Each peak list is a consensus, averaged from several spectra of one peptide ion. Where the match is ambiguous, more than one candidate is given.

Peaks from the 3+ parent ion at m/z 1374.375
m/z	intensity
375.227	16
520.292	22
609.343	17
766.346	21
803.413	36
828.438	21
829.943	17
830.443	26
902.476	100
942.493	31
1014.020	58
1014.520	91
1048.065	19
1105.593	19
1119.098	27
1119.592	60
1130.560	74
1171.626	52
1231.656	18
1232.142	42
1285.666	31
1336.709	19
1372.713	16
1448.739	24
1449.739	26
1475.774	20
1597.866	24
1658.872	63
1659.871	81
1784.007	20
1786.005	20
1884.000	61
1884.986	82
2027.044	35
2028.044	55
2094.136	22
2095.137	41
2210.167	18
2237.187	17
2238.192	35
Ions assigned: {"375.227": "y3", "520.292": "b4", "803.413": "b7", "830.443": "y14^2", "902.476": "b8", "1014.020": "b17^2", "1014.520": "b17^2 isotope", "1048.065": "y18^2", "1105.593": "y19^2", "1119.098": "b19^2", "1119.592": "b19^2 isotope", "1171.626": "y10", "1231.656": "b21^2", "1232.142": "b21^2 isotope", "1336.709": "b23^2", "1449.739": "y12", "1475.774": "b25^2", "1597.866": "b14", "1659.871": "y14", "1784.007": "b15", "1884.986": "y16", "2027.044": "b17", "2028.044": "b17 isotope", "2095.137": "y18", "2210.167": "y19", "2237.187": "b19", "2238.192": "b19 isotope"}
ID: SRYIGPEVPKEDLIWQDPLPQPIYN(deam)PTEQDIIDLK (confidence 85%) / something else (confidence 15%)
Matched intensity: 72%; Bond coverage: 12 of 34; Organism: Escherichia coli; Order taken from the database: S1-I4, G5-E7, P9-I14, P18-L19, P20-Q21, P22-I23, Y24-N25, P26-I32, D33-K35

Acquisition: Organism(s): Escherichia coli. Note that fragmentation was by HCD.